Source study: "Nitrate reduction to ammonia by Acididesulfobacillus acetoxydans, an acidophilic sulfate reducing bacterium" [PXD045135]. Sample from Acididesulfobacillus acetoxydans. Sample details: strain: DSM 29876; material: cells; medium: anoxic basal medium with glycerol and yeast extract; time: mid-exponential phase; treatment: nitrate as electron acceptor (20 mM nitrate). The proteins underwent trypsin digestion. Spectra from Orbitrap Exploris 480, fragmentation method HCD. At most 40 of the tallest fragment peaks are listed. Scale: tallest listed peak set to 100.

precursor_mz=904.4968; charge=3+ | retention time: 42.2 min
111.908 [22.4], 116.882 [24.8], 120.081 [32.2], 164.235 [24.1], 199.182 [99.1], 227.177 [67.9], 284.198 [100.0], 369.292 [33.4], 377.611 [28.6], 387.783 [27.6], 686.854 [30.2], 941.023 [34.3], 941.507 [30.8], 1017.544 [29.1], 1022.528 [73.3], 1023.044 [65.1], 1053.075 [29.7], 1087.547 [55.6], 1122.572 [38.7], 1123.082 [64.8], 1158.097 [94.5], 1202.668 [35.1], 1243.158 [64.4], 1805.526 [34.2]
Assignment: ILGIAAEYYVDTVTGKVTQLEVSGGK 0.90
Modified residues: none
Chemical formula: C122H199N29O40
Monoisotopic mass: 2710.4429 Da
Error: +9.5 ppm
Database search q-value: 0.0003
Observed mass: 2710.469 Da
Order not fixed by the main ion series: A6-E7, Y8-T14, G15-K16, V17-K26
Annotation: a2 = 199.182 | b2 = 227.177 | b3 = 284.198 | y10 = 1017.544 | y19 2+ = 1022.528 | y21 2+ = 1122.572 | y21 2+ M+1 = 1123.082 | y22 2+ = 1158.097 | y12 = 1202.668 | y24 2+ = 1243.158